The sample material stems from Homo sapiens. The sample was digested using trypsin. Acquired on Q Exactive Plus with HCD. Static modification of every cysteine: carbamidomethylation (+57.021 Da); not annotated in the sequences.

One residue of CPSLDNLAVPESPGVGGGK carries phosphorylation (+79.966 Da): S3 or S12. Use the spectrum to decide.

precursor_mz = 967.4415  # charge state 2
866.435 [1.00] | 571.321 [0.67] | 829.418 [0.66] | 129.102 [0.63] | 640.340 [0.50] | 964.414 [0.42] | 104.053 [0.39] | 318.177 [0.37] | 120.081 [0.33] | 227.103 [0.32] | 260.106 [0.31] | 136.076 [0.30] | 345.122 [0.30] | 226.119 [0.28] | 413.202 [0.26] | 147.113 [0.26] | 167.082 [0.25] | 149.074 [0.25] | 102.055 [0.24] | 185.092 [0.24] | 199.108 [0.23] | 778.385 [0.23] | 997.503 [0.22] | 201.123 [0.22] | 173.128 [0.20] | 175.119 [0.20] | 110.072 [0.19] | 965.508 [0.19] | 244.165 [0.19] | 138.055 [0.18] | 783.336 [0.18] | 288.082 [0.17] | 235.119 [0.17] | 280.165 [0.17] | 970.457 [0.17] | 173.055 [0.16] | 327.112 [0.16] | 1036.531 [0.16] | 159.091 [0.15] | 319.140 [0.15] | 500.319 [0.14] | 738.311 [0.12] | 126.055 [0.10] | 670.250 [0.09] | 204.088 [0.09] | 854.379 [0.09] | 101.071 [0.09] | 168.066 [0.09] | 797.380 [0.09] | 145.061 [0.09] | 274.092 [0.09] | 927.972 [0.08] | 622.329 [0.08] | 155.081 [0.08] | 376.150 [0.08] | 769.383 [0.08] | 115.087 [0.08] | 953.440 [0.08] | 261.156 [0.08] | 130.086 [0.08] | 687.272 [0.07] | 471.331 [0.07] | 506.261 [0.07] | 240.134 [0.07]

Modified at S12: CPSLDNLAVPES[Phospho]PGVGGGK. Putting the modification on S12 matches b3 at 345.122, y10 at 964.414 and b9 at 970.457; putting it on S3 does not.

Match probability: 0.99
Peak assignments: immonium E 102.055, y1-H2O 129.102, y1-NH3 130.086, y1 147.113, y3 261.156, y4 318.177, b3-H2O 327.112, b3 345.122, int(PSLD) 413.202, y7 571.321, y8-H3PO4 640.340, b6-NH3 670.250, b6 687.272, y8 738.311, y9-H3PO4 769.383, b7-NH3 783.336, b8-NH3 854.379, y10-H3PO4 866.435, b9-NH3 953.440, y10 964.414, y11-H3PO4 965.508, b9 970.457, y12-H3PO4 1036.531